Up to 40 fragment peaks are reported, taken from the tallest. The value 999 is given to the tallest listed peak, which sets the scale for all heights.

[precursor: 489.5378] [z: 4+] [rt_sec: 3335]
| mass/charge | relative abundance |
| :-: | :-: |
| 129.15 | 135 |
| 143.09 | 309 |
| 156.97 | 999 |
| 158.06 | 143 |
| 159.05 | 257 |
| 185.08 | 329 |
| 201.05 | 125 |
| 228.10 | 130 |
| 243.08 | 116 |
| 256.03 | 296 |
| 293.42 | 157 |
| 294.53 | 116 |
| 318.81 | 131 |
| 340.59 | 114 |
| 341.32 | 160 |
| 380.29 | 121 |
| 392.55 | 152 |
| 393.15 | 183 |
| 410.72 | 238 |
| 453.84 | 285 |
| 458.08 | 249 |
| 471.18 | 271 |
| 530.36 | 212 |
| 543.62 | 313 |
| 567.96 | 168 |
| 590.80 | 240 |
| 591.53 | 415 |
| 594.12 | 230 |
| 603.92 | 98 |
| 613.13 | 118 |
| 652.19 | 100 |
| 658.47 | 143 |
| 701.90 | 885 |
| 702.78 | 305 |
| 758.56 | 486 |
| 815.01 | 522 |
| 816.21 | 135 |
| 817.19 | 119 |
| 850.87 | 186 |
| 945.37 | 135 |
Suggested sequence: AIAALISEKLETLRNQGK
P(correct): 0.99
Modifications: none
Calculated monoisotopic mass: 1954.1211 Da
Precursor error: +0.5 ppm
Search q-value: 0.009
Protein: DnaJ homolog subfamily C member 10 (DNAJC10, Q8IXB1)
Protein positions: 770-787
Measured neutral mass: 1954.122 Da
Stretches of unproven order: A1-I2, K9-L10, E11-G17
Assigned peaks: [(156.97, "a2"), (701.90, "y12++"), (815.01, "y14++"), (758.56, "y13++"), (185.08, "b2"), (543.62, "y14+++"), (256.03, "b3"), (594.12, "y10++"), (850.87, "y15++"), (658.47, "y11++"), (945.37, "y8"), (129.15, "y1-H2O"), (228.10, "a3"), (603.92, "b17+++")]

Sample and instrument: The sample originates from Homo sapiens. The protease used was trypsin. Instrument and fragmentation method: Orbitrap Fusion, HCD. Low-resolution MS/MS; allow 0.5 m/z on fragment masses.